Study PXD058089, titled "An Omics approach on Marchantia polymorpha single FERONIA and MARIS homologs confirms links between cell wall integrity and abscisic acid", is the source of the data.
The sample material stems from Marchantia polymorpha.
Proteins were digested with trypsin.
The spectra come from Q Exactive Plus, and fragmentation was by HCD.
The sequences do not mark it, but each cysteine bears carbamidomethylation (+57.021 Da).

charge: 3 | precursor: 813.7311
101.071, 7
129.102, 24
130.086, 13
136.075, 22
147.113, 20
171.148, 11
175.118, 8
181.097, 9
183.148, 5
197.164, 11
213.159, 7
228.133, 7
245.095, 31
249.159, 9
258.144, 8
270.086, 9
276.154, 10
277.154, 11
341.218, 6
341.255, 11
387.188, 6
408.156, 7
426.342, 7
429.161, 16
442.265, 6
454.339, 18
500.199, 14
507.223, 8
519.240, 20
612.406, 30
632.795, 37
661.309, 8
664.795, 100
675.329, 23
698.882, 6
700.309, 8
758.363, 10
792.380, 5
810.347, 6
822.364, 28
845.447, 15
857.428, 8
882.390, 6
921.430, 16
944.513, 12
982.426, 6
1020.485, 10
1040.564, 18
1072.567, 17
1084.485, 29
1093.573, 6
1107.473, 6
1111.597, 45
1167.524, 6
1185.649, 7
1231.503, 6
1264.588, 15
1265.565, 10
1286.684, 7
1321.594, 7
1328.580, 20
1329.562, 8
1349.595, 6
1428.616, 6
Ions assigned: y1 +K 147.113; y2 +E 276.154; y4 +NE 519.240; y6 +GV 675.329; y7 +M(+15.99) 822.364; y8 +V 921.430; y9 +Y 1084.485; y11 +PM(+15.99) 1328.580; y11(2+) 664.795; y12(2+) +A 700.309; b3 +KVI 341.255; b4 +I 454.339; b6 +SA 612.406; b10 1040.564; b11 +A 1111.597; y1-H2O 129.102; y1-NH3 130.086; y2-H2O 258.144; y3-H2O 387.188; y7-CH4SO 758.363; y8-CH4SO 857.428; y11-CH4SO 1264.588; y11-CH4SO(2+) 632.795; b11-H2O 1093.573; a4 426.342; int(VI) 213.159; int(PM(+15.99)) 245.095; int(PM(+15.99)Y) 408.156; int(PSED) 429.161; int(PSEDA) 500.199; int(PM(+15.99)YV) 507.223; Imm-Y 136.075
Peptide: KVIISAPSEDAPM(+15.99)YVM(+15.99)GVNEEK (confident)
PTMs: oxidation on M13 and oxidation on M16
Molecular formula: C105H171N25O37S2
Theoretical neutral mass: 2438.1709 Da
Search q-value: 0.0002
Measured neutral mass: 2438.171 Da